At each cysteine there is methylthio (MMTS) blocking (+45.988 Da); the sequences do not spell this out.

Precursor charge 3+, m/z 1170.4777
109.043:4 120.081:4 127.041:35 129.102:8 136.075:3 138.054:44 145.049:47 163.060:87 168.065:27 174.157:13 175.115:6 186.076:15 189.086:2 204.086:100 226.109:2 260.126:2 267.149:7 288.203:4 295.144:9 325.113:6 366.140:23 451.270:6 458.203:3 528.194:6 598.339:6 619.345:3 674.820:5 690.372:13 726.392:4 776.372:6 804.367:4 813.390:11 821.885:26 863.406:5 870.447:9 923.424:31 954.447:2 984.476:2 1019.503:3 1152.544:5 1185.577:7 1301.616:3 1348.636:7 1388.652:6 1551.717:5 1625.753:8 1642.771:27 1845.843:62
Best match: FFYSNN(HexNAc2Hex9)GSQFYIR isolated at M+2
Estimated probability: 90%
Modifications: an N-glycan of composition HexNAc2Hex9 on N6
Bonds covered: 8 of 12
Organism: Saccharomyces cerevisiae
Fragment matches: 120.081 is imm F, 136.075 is imm Y, 138.054 is oxonium HexNAc fragment, 168.065 is oxonium HexNAc-2H2O, 186.076 is oxonium HexNAc-H2O, 204.086 is oxonium HexNAc, 267.149 is a2, 288.203 is y2, 295.144 is b2, 366.140 is oxonium HexHexNAc, 451.270 is y3, 458.203 is b3, 528.194 is oxonium Hex2HexNAc, 598.339 is y4, 674.820 is y11 2+, 726.392 is y5, 821.885 is Y0 2+, 870.447 is y7, 923.424 is Y1 2+, 984.476 is y8, 1185.577 is y10, 1348.636 is y11, 1642.771 is Y0, 1845.843 is Y1

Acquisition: Biological source: Saccharomyces cerevisiae. Recorded for this sample: material: extracellular vesicles. Peptides were produced with trypsin as the protease. Mass spectrometer used: Q Exactive.